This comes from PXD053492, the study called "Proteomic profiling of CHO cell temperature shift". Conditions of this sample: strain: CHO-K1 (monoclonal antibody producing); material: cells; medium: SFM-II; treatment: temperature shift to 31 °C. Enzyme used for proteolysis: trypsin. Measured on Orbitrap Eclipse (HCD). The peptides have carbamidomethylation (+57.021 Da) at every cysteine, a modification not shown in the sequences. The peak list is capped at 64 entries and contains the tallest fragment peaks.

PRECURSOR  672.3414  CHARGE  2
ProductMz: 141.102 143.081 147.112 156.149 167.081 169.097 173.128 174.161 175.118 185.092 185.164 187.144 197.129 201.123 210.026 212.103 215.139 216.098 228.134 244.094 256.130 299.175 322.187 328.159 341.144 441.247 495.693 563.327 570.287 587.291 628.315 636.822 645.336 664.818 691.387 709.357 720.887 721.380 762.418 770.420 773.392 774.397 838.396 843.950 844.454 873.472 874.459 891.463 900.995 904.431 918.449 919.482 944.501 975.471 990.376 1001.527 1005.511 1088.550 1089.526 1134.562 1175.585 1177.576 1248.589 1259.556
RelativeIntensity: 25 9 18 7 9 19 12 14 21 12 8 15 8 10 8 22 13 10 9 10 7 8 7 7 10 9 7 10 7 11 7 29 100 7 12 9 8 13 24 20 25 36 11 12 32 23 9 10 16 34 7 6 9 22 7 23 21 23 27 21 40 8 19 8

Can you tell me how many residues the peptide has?
A total of 13 residues.

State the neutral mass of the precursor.
Multiplying (m/z − 1.00728) by 2 gives a neutral mass of 1342.668 Da.

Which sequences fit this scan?
APSSGAVEEILDR
Confidence: near certain

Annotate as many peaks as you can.
y11+ at 1175.585, y6+ at 774.397, y12++ at 636.822, a2+ at 141.102, y7+ at 873.472, y10+ at 1088.550, y9+ at 1001.527, y1+ at 175.118, b2+ at 169.097, SGA internal at 216.098, y8+ at 944.501, a3+ at 228.134, b3+ at 256.130, b7+ at 570.287, y12-NH3++ at 628.315

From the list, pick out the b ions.
b2, b3 and b7.

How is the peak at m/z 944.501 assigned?
For m/z 944.501, the assignment is y8+: the last 8 residues (AVEEILDR), charge 1+.